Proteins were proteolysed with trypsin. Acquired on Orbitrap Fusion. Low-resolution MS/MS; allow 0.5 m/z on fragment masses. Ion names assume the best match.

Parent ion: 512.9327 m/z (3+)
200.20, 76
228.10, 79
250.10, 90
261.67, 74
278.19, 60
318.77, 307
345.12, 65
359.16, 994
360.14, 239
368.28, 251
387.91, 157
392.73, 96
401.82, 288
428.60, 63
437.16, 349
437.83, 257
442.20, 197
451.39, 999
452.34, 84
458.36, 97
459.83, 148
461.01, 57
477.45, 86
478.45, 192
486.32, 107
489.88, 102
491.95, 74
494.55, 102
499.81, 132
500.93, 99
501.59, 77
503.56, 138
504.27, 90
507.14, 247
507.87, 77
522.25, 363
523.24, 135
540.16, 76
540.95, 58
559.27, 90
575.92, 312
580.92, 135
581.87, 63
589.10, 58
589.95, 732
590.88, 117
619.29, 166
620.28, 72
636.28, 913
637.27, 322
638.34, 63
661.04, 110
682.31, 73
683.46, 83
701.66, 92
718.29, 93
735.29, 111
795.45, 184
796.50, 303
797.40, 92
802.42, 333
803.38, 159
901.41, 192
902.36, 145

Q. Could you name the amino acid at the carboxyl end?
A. Arginine, symbol R.

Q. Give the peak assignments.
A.
- y3 +PSR, 359.16
- y4 +Y, 522.25
- y4^2+, 261.67
- y5 +N, 636.28
- y5^2+, 318.77
- y6 +V, 735.29
- y6^2+, 368.28
- y8^2+ +GW, 489.88
- y9^2+ +T, 540.16
- y11^2+ +KI, 661.04
- b3 +TDK, 345.12
- b4 +I, 458.36
- b5 +T, 559.27
- b7 +GW, 802.42
- b7^2+, 401.82
- b8 +V, 901.41
- b8^2+, 451.39
- b10^2+ +NY, 589.95
- b12^2+ +PS, 682.31
- y4-H2O, 504.27
- y5-NH3, 619.29
- b7-H2O^2+, 392.73
- b8-H2O^2+, 442.20
- b10-H2O^2+, 580.92
- y12^2+ or y6-NH3, 718.29
- precursor-H2O^3+, 507.14
- y3 13C, 360.14
- y4 13C, 523.24
- y5-NH3 13C, 620.28
- y5 13C, 637.27
- b7 13C, 803.38

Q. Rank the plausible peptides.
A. TDKITGWVNYPSR, 0.99

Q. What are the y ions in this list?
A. y3, y4, y5, y6, y8, y9 and y11.

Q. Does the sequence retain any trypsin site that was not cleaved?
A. The count is 1, after K3.

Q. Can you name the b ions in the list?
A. b3, b4, b5, b7, b8, b10 and b12.

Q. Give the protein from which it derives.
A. ABC transporter substrate-binding protein (PTZ04_10060, A0ABT5URK6), residues 521 to 533 (other genes whose proteins hold it: 2).